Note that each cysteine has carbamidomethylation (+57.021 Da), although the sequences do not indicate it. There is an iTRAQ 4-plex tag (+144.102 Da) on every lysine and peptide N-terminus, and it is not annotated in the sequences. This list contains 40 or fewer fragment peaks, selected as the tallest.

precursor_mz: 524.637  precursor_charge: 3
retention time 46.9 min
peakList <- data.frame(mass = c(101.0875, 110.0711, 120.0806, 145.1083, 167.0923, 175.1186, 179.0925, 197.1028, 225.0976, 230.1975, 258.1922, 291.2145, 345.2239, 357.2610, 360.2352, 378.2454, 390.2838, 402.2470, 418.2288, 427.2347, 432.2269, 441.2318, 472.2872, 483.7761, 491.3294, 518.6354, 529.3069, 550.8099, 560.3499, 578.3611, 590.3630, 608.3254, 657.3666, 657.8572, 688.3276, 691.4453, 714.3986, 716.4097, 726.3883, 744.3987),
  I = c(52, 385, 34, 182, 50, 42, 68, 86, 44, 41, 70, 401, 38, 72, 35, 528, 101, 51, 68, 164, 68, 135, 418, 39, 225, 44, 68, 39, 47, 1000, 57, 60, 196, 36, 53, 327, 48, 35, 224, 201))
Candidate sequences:
#1 LVN(deam)GQSHISLSK (0.99)
Modifications: deamidation on N3; Theoretical neutral mass: 1570.8922 Da; Cleavages seen: 11 of 11; Neutral mass: 1570.889 Da; Order not shown by the fragments: none
Explained peaks:
mz,ion
110.0711,imm H
145.1083,intact tag
197.1028,internal SH-CO
225.0976,internal SH
230.1975,a1
258.1922,b1
291.2145,y1
357.2610,b2
360.2352,y2-H2O
378.2454,y2
432.2269,b7-H2O²⁺
441.2318,b7²⁺
472.2872,b3
491.3294,y3
518.6354,parent-H2O³⁺
529.3069,b4
550.8099,y9²⁺
560.3499,y4-H2O
578.3611,y4
608.3254,y10²⁺
657.3666,b5
657.8572,y11²⁺
691.4453,y5
726.3883,b6-H2O
744.3987,b6

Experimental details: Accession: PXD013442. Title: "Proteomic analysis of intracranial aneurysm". The sample is from Homo sapiens. Sample conditions: material: brain vessel tissue; groups in itraq mix: control and three intracranial aneurysm subgroups (pooled). Proteins were subjected to digestion with trypsin. Recorded with HCD fragmentation (instrument: LTQ Orbitrap).